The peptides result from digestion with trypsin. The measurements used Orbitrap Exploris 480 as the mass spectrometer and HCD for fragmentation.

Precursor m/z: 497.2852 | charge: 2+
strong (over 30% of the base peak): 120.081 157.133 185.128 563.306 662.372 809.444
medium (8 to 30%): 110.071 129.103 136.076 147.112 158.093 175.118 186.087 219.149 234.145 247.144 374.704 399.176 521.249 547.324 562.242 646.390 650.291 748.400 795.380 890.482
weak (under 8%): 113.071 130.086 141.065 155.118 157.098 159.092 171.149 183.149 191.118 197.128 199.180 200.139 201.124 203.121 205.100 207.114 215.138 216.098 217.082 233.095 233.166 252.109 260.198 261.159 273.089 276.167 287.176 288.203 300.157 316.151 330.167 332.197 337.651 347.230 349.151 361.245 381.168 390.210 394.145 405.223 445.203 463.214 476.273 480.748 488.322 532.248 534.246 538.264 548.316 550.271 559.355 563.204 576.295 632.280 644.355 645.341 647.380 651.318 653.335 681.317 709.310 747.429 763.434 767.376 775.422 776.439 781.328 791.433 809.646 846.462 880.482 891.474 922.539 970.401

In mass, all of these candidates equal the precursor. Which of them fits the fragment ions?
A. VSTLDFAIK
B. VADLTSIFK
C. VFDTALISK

C fits best.

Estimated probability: 0.98
Fragment matches: 147.11 y1, 234.15 y2, 347.23 y3, 747.43 y7, 247.14 b2, 463.21 b4, 534.25 b5, 129.10 y1-H2O, 130.09 y1-NH3, 445.20 b4-H2O, 219.15 a2, 120.08 immonium F
Looks chimeric with: NAYVWTLK (2+, m/z 497.77): 186.09 b2, 260.20 y2, 349.15 b3, 361.25 y3, 547.32 y4, 646.39 y5